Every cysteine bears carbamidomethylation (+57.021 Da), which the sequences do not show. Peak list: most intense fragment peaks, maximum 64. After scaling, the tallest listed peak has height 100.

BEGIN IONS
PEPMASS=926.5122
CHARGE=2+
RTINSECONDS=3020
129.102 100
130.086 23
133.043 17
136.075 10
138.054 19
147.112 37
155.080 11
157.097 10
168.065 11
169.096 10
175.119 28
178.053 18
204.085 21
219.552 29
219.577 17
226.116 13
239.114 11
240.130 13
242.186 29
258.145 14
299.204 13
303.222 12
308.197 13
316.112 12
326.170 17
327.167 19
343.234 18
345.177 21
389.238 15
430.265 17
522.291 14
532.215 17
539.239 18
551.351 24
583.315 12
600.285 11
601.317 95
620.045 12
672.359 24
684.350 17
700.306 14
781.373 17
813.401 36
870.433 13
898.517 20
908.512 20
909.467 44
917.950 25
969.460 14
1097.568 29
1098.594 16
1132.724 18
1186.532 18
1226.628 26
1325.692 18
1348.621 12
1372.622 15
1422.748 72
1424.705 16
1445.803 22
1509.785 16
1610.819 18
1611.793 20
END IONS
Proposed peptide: LKTSPVEGLPGTAPDLEK (0.90)
PTMs: none; Monoisotopic mass: 1850.9989 Da; Mass error: +5.9 ppm; Explained intensity: 53%; Cleavages seen: 10 of 17; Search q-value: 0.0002; Source protein: Plasma membrane calcium-transporting ATPase 2 (ATP2B2, Q01814); Stretches of unproven order: L1-K2, G8-T12, P14-D15, L16-E17
Peak annotations: {"y1-18": 129.102, "y1-17": 130.086, "y1": 147.112, "PG internal": 155.080, "AP internal": 169.096, "b2": 242.186, "y2-18": 258.145, "PVE internal": 326.170, "PGTA internal": 327.167, "b3": 343.234, "y3": 389.238, "b4": 430.265, "y5-18": 583.315, "y5": 601.317, "y6": 672.359, "y8-17": 813.401, "b9-17": 908.512, "y9-18": 909.467, "y11": 1097.568, "y12": 1226.628, "y13": 1325.692, "y14": 1422.748, "y15": 1509.785, "y16": 1610.819}

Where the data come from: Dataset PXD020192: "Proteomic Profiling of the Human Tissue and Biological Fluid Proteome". Sample organism: Homo sapiens. The sample: material: frontal cortex; clinical group: normal. The sample was digested using trypsin. MS instrument: Q Exactive HF | fragmentation: HCD.